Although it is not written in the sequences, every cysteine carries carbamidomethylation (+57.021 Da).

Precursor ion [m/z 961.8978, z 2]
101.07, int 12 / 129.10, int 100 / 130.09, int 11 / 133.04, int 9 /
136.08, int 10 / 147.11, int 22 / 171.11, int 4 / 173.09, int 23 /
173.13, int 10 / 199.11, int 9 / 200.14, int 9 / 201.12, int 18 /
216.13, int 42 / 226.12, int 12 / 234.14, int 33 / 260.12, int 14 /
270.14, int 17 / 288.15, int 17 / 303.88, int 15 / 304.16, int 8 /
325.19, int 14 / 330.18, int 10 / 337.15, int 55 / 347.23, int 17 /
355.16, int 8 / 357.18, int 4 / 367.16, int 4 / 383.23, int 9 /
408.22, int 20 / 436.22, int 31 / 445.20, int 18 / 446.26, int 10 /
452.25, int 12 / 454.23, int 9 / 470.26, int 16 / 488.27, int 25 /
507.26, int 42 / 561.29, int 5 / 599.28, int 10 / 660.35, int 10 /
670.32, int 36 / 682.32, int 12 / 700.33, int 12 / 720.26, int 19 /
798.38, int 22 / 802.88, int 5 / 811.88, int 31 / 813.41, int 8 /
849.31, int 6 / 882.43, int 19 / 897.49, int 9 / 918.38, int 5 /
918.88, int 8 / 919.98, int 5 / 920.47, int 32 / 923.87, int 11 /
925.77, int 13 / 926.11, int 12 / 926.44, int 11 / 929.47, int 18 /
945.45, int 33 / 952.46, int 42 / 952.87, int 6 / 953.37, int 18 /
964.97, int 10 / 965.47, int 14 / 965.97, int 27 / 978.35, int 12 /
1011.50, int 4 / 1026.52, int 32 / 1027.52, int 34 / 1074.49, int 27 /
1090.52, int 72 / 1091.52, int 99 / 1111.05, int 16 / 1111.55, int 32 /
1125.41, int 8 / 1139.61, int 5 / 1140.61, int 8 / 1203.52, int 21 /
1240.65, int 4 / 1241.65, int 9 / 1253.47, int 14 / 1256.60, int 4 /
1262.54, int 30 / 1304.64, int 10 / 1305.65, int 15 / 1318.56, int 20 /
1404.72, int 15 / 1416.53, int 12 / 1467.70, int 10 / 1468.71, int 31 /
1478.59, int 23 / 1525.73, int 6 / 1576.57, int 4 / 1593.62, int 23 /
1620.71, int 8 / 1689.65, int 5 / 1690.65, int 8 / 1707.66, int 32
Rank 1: SKNDCDEEFQYCLSK, very high
Mods: only the fixed ones
Calculated monoisotopic mass: 1921.7822 Da
Error: -0.6 ppm
Explained intensity: 36%
Backbone bonds with an ion: 14 of 14
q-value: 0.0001
Protein match: Group XIIA secretory phospholipase A2 (PLA2G12A, Q9BZM1)
Order not shown by the fragments: none
Marked peaks:
- y1, 147.11
- y2, 234.14
- y3, 347.23
- y4, 507.26
- y5, 670.32
- y6, 798.38
- y7, 945.45
- y8, 1074.49
- y10, 1318.56
- y11, 1478.59
- y12, 1593.62
- y13, 1707.66
- y14^2, 918.38
- b2, 216.13
- b3, 330.18
- b4, 445.20
- b6, 720.26
- b7, 849.31
- b8, 978.35
- b9, 1125.41
- b10, 1253.47
- b11, 1416.53
- b12, 1576.57
- b13, 1689.65
- y1-H2O, 129.10
- y1-NH3, 130.09
- y13-NH3, 1690.65
- b2-NH3, 199.11
- imm. Q, 101.07
- imm. C(cam), 133.04
- imm. Y, 136.08
- y14^2+i, 918.88

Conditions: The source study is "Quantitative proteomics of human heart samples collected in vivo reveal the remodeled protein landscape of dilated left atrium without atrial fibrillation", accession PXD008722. The sample originates from Homo sapiens. Recorded for this sample: material: right atrium biopsy; clinical group: mitral valve regurgitation; fraction: 2. Protease used: trypsin. MS2 spectra: HCD, acquired on Q Exactive.